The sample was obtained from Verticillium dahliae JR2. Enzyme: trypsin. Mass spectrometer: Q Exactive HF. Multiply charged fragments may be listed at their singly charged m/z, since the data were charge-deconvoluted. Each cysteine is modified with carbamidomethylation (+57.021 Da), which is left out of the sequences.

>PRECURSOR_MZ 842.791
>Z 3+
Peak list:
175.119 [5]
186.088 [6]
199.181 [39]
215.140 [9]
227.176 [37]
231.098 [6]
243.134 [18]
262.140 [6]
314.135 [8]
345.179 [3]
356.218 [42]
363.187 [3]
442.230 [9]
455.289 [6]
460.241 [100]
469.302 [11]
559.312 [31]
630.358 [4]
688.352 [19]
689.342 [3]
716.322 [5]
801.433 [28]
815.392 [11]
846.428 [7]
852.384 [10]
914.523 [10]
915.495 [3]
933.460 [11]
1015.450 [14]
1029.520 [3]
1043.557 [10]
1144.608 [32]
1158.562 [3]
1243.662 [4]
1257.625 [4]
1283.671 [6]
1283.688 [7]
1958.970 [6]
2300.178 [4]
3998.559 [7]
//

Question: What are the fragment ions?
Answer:
- 262.140: y(2) +DK
- 363.187: y(3) +T
- 460.241: y(4) +P
- 559.312: y(5) +V
- 688.352: y(6) +E
- 801.433: y(7) +L
- 914.523: y(8) +I
- 1043.557: y(9) +E
- 1144.608: y(10) +T
- 1243.662: y(11) +V
- 1958.970: y(17)
- 1029.520: y(18)++ +V
- 2300.178: y(20) +EI
- 227.176: b(2) +IL
- 356.218: b(3) +E
- 469.302: b(4) +I
- 1283.688: b(11)
- 345.179: y(3)-H2O
- 442.230: y(4)-H2O
- 199.181: a(2)
- 215.140: int. LE-CO
- 231.098: int. TE
- 243.134: int. LE
- 314.135: int. PTD
- 455.289: int. LEIV

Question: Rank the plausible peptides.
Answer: {"ILEIVSEKENQVTEILEVPTDK": "almost certain, 99%"}

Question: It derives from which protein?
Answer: K Homology domain-containing protein (VDGE_05524, A0A444RT57), residues 1000 to 1021; it is shared, with other genes numbering 1.